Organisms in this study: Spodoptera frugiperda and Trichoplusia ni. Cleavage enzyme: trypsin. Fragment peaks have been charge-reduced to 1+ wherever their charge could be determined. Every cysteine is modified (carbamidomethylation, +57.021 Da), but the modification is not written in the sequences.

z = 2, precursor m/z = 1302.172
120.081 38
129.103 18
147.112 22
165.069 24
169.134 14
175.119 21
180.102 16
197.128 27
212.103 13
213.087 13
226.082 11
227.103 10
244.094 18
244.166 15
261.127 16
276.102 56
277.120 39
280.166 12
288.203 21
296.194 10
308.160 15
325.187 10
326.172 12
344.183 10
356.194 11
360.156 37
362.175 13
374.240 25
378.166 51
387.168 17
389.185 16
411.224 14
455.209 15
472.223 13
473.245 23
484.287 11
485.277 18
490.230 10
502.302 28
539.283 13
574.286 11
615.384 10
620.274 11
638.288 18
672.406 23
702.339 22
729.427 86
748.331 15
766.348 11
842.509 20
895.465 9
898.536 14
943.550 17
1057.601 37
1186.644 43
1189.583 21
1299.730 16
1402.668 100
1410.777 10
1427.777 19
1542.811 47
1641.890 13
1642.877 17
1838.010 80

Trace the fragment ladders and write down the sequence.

Precursor m/z 1302.172, charge 2+, neutral mass 2602.329 Da.

y series, read from the C-terminus, starting from water plus a proton (19.018):
y1 147.112: +128.094 = K
y3 374.240: +227.128 = a gap consistent with A + R, or L/I + N, or Q + V
y4 502.302: +128.062 = Q
y5 615.384: +113.082 = L/I
y6 672.406: +57.022 = G
y7 729.427: +57.021 = G
y8 842.509: +113.082 = L/I
y9 943.550: +101.041 = T
y10 1057.601: +114.051 = N
y11 1186.644: +129.043 = E
y12 1299.730: +113.086 = L/I
y13 1427.777: +128.047 = Q
y14 1542.811: +115.034 = D
y15 1641.890: +99.079 = V
y17 1838.010: +196.120 = a gap consistent with P + V
Remaining mass between the last y ion and MH+: 765.33 = a stretch of undetermined residues

Series: b; read from: N-terminus; start: a proton (1.007):
b2 277.120: +276.113 = a gap consistent with E + F
b3 378.166: +101.046 = T
b5 638.288: +260.122 = a gap consistent with L/I + M(+15.99), or P + Y
b6 766.348: +128.060 = Q

These steps get as far as [276.113 Da]T[260.122 Da]Q[196.120 Da]VDQLENTLGGLQ[227.128 Da]K, leaving the gaps open. Any L could be I.

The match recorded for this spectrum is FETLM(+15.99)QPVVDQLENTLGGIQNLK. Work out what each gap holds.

The gap of 276.113 is FE, calculated 276.111.
The gap of 260.122 is LM(+15.99), calculated 260.119.
The gap of 196.120 is PV, calculated 196.121.
The gap of 227.128 is NL, calculated 227.127.
Calculated mass 2602.331 Da; observed 2602.329 Da.

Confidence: confident, 99%
Labelled peaks: immonium F (120.081); y1-H2O (129.103); y1 (147.112); int. PV-CO (169.134); int. PV (197.128); int. DQ (244.094); int. LM(+15.99) (261.127); int. M(+15.99)Q (276.102); b2 (277.120); int. QPV (325.187); int. ETL-H2O (326.172); int. ETL (344.183); int. IQN (356.194); b3-H2O (360.156); int. TLM(+15.99) (362.175); y3 (374.240); b3 (378.166); int. LM(+15.99)Q (389.185); int. PVVD (411.224); int. M(+15.99)QPV (472.223); b4-H2O (473.245); y4-H2O (484.287); y4-NH3 (485.277); y4 (502.302); int. PVVDQ (539.283); b5-CH4SO (574.286); y5 (615.384); b5-H2O (620.274); b5 (638.288); y6 (672.406); y7 (729.427); b6-H2O (748.331); b6 (766.348); y8 (842.509); y9 (943.550); y10 (1057.601); y11 (1186.644); y12 (1299.730); y13-NH3 (1410.777); y13 (1427.777); y14 (1542.811); y15 (1641.890); y17 (1838.010)